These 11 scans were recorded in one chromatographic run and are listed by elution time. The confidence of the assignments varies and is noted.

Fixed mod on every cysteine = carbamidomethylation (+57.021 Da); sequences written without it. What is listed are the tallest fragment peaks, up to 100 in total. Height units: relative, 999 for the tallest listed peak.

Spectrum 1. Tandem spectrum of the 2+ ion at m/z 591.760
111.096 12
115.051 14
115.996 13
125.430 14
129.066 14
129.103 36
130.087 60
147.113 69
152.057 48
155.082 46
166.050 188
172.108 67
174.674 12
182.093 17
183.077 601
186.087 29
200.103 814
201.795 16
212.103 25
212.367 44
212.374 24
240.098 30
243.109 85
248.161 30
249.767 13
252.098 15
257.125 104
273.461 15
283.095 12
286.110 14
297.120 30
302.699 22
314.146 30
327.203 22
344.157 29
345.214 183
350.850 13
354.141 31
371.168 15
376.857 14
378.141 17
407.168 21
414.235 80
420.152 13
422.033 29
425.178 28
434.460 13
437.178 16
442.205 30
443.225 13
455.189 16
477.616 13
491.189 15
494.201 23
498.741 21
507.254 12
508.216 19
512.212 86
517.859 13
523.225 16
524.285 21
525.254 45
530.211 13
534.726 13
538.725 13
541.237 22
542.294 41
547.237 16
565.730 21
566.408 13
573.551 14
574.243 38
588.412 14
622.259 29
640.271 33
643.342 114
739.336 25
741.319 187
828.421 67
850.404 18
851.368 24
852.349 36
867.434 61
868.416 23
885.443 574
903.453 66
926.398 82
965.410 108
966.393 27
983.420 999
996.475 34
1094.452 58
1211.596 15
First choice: AQGGQTQS[+79.9663]PTK 99%
Protein: Adenylyl cyclase-associated protein 2 (CAP2, P40123) | Stretches of unproven order: A1-Q2
Assignments: int(GG) (115.051); y1-H2O (129.103); y1-NH3 (130.087); y1 (147.113); a2 (172.108); b2-H2O (182.093); b2-NH3 (183.077); int(QG) (186.087); b2 (200.103); b3-NH3 (240.098); int(QGG) (243.109); y2 (248.161); b3 (257.125); b4-NH3 (297.120); b4 (314.146); y3-H2O (327.203); int(GGQT) (344.157); y3 (345.214); int(QGGQ) (371.168); y4-H3PO4 (414.235); b5-NH3 (425.178); b5 (442.205); y9-H3PO4++ (443.225); y8-NH3++ (455.189); y4-H2O (494.201); y10-H3PO4++ (507.254); y4 (512.212); y5-H3PO4 (542.294); y10-H2O++ (547.237); y5-H2O (622.259); y5 (640.271); y6-H3PO4 (643.342); y6 (741.319); y8-H3PO4 (828.421); y7-H2O (851.368); y7-NH3 (852.349); y9-H3PO4 (885.443); y8 (926.398); y9-H2O (965.410); y9-NH3 (966.393); y9 (983.420); y10-NH3 (1094.452)

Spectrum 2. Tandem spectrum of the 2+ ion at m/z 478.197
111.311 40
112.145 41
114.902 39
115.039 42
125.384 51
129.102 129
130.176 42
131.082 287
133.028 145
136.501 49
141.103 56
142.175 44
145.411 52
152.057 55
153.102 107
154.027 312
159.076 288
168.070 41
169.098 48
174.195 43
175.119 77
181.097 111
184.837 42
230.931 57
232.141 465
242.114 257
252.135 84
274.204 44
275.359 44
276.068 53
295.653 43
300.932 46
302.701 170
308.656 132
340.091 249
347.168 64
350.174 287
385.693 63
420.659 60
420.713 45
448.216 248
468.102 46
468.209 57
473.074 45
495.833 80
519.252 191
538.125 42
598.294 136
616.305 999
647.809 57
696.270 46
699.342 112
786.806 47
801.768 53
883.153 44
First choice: SAT[+79.9663]PATDGR 99%
Protein: CaM kinase-like vesicle-associated protein (CAMKV, Q8NCB2) | Stretches of unproven order: S1-A2
Assignments: a2 (131.082); int(PA-CO) (141.103); b2 (159.076); int(PA) (169.098); y1 (175.119); y2 (232.141); b3-H3PO4 (242.114); y6++ (308.656); b3 (340.091); y3 (347.168); y7-H3PO4++ (350.174); y8-H3PO4++ (385.693); y4 (448.216); y5 (519.252); y6-H2O (598.294); y6 (616.305); y7-H3PO4 (699.342)

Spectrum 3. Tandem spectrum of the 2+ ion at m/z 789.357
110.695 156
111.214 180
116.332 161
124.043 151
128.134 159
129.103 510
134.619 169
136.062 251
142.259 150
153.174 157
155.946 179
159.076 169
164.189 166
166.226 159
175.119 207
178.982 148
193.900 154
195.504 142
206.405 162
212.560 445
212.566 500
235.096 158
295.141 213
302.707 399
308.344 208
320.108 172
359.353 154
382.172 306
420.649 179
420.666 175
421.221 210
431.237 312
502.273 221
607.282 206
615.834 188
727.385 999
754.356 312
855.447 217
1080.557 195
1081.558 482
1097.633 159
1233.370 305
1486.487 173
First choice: SATAS[+79.9663]PQQPQAQQR 85%; alternatively SAT[+79.9663]ASPQQPQAQQR 15%
The peaks do not settle the modification site.
Stretches of unproven order: S1-A2, T3-S5, P6-Q7, P9-Q10
Assignments (top candidate): b2 (159.076); y1 (175.119); y3 (431.237); y4 (502.273); y6 (727.385); y7 (855.447); y9 (1080.557)

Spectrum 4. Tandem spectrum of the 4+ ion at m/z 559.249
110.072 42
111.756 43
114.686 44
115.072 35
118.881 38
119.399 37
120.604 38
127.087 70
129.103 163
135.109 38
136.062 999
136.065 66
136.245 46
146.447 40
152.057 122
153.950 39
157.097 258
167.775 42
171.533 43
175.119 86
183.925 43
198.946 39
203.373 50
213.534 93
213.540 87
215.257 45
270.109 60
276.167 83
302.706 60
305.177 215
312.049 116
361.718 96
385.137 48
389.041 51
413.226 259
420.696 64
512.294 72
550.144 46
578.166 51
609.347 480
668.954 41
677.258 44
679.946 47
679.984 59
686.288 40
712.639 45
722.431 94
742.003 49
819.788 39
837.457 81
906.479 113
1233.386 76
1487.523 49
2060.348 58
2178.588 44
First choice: VGPGDDRHS[+79.9663]TKS[+79.9663]DLPVHTR 60%; alternatively VGPGDDRHST[+79.9663]KS[+79.9663]DLPVHTR 30%; alternatively VGPGDDRHS[+79.9663]T[+79.9663]KSDLPVHTR 10%
The peaks do not settle the modification site.
Protein: Centrosomal protein of 170 kDa protein B (CEP170B, Q9Y4F5)
Assignments (top candidate): H immonium (110.072); a2 (129.103); b2 (157.097); y1 (175.119); int(PGD) (270.109); y2 (276.167); y5++ (305.177); y6++ (361.718); int(PGDD) (385.137); y3 (413.226); y4 (512.294); y5 (609.347); y6 (722.431); y7 (837.457); y8-H3PO4 (906.479)

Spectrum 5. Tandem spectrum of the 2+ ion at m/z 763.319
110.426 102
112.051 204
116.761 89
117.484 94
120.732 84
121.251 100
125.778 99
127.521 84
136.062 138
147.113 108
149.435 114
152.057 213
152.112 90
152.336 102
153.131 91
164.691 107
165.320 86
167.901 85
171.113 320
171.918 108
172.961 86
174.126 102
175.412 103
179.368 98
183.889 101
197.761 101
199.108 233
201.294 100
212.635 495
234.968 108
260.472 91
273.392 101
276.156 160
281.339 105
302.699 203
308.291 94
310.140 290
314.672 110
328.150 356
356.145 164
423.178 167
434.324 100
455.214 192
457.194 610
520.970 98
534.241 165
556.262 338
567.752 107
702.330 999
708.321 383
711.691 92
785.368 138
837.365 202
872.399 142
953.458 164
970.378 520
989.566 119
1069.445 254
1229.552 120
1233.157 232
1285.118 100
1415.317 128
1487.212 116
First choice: TPEEVST[+79.9663]PAEEEK 95%
Protein: Ankyrin-2 (ANK2, Q01484) | Stretches of unproven order: T1-P2, S6-T7, P8-A9
Assignments: y1 (147.113); a2 (171.113); b2 (199.108); y2 (276.156); b3-H2O (310.140); b3 (328.150); int(PEE) (356.145); int(PEEV) (455.214); b4 (457.194); y4 (534.241); b5 (556.262); y6 (702.330); y7-H3PO4 (785.368); y8-H3PO4 (872.399); y8 (970.378); y9 (1069.445); y11-H3PO4 (1229.552)

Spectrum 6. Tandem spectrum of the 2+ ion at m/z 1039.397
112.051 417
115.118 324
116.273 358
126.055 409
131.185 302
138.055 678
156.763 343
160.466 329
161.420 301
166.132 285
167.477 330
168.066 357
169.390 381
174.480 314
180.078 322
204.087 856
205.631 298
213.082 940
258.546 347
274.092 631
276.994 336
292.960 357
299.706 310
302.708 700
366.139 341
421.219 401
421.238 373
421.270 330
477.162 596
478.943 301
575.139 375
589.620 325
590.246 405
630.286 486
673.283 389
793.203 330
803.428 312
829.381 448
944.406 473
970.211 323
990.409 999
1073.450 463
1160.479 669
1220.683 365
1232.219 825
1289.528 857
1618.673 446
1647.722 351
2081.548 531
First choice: S[+79.9663]YEDLTESEDGAASGDSHK 99%
Protein: Vacuolar fusion protein MON1 homolog A (MON1A, Q86VX9) | Stretches of unproven order: S1-E3, L5-T6, G11-A13, S14-K19
Assignments: b4-H3PO4 (477.162); b4 (575.139); b5-H3PO4 (590.246); y6 (630.286); y9 (829.381); y10 (944.406); parent-H3PO4++ (990.409); y11 (1073.450); y12 (1160.479); y13 (1289.528); y16 (1618.673)

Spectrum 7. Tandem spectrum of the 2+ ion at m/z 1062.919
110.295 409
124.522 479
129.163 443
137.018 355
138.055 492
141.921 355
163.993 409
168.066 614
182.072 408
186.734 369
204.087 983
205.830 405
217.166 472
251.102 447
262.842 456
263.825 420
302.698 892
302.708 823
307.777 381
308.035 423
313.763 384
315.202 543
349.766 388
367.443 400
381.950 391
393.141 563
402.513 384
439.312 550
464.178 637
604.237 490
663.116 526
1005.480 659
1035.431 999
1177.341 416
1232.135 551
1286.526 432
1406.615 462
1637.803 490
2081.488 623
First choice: DYNASASTIS[+79.9663]PPSSM[+15.9949]EEDK 30%; alternatively DYNASAST[+79.9663]ISPPSSM[+15.9949]EEDK 10%; alternatively DYNAS[+79.9663]ASTISPPSSM[+15.9949]EEDK 10%; alternatively DYNASAS[+79.9663]TISPPSSM[+15.9949]EEDK 5%; alternatively none of these 45%
The peaks do not settle the modification site.
Assignments (top candidate): a2 (251.102); b3 (393.141); b4 (464.178); b6-H2O (604.237); y9 (1035.431)

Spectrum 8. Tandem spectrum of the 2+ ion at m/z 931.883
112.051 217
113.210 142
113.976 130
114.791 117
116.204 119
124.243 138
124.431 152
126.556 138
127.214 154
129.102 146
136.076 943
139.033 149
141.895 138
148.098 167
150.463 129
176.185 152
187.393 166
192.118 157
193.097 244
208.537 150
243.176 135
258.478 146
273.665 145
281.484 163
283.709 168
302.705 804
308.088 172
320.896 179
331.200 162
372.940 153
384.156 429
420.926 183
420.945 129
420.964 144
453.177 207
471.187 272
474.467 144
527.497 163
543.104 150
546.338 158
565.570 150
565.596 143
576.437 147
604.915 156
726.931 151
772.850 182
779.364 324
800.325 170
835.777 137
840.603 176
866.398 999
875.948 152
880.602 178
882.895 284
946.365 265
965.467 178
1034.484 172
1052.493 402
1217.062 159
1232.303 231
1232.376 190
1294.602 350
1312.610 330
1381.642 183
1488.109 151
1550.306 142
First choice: GYYS[+79.9663]PYSVSGSGSTAGSR 55%; alternatively GYYSPYS[+79.9663]VSGSGSTAGSR 35%
The peaks do not settle the modification site.
Protein: Plectin (PLEC, Q15149)
Assignments (top candidate): Y immonium (136.076); a2 (193.097); b3 (384.156); b4-H3PO4 (453.177); y16-H3PO4++ (772.850); y9 (779.364); b7-H3PO4 (800.325); y10 (866.398); parent-H3PO4++ (882.895); y11 (965.467); y12-H2O (1034.484); y12 (1052.493); y14-H2O (1294.602); y14 (1312.610); y15-H3PO4 (1381.642)

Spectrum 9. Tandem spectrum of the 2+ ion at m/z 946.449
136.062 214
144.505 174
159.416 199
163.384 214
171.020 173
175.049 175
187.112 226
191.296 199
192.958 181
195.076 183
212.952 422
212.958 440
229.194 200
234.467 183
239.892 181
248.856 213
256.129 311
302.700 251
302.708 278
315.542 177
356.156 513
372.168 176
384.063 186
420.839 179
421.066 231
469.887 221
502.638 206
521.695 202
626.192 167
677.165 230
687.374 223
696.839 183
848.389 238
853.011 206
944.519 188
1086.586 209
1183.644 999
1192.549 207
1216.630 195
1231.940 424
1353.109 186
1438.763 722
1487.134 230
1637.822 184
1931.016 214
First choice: QSS[+79.9663]APASPAASAAGLAGQAAK 35%; alternatively QS[+79.9663]SAPASPAASAAGLAGQAAK 25%; alternatively none of these 40%
The peaks do not settle the modification site.
Assignments (top candidate): int(PAS) (256.129); b4-H3PO4 (356.156); y11 (944.519); y13 (1086.586); y14 (1183.644); y17 (1438.763)

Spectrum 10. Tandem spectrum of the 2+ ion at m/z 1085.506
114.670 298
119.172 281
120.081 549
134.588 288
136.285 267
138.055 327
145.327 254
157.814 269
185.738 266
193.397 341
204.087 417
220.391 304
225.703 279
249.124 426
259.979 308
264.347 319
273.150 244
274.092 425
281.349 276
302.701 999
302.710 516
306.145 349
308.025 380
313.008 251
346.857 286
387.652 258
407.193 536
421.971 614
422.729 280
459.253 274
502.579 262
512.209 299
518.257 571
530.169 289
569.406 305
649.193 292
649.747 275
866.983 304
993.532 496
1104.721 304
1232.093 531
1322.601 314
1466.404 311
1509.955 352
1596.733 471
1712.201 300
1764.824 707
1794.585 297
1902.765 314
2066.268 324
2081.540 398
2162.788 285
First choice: SAFTPATATGSSPS[+79.9663]PVLGQGEK 55%; alternatively none of these 45%
Assignments: F immonium (120.081); b3 (306.145); b4 (407.193); y5 (518.257); y10-H3PO4 (993.532); y13 (1322.601)

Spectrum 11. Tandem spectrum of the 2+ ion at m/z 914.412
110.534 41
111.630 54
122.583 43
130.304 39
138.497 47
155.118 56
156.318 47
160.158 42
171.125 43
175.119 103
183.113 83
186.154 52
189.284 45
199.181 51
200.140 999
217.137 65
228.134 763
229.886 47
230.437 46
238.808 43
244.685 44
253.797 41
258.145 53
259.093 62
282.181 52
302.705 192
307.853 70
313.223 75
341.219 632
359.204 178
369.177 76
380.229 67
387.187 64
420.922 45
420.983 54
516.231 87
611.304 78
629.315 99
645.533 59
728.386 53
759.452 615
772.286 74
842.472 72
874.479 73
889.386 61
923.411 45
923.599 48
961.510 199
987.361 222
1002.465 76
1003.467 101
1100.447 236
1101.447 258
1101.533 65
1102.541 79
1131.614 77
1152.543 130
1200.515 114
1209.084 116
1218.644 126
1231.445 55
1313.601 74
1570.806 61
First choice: SGLEELVLSEMNS[+79.9663]PSR 85%; alternatively SGLEELVLS[+79.9663]EMNSPSR 10%
The peaks do not settle the modification site.
Protein: GRIP1-associated protein 1 (GRIPAP1, Q4V328) | Stretches of unproven order: S1-L3, S9-S13, P14-S15
Assignments (top candidate): y1 (175.119); b3 (258.145); y3 (359.204); b4-H2O (369.177); b4 (387.187); b5 (516.231); b6-H2O (611.304); b6 (629.315); b7 (728.386); y8-H3PO4 (889.386); y8 (987.361); y9-H3PO4 (1002.465); y9 (1100.447); y9 M+1 (1101.447); y10-H3PO4 (1101.533); y10-H3PO4 M+1 (1102.541)

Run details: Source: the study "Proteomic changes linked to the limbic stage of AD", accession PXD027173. organism=Homo sapiens. Sample conditions: material: brain tissue, CA1 field of hippocampus; clinical group: Alzheimer's disease (Braak stage III-IV); extract: Fe(III)-IMAC phosphopeptide enrichment. The protease here was trypsin. Mass spectrometer Q Exactive HF, fragmentation HCD.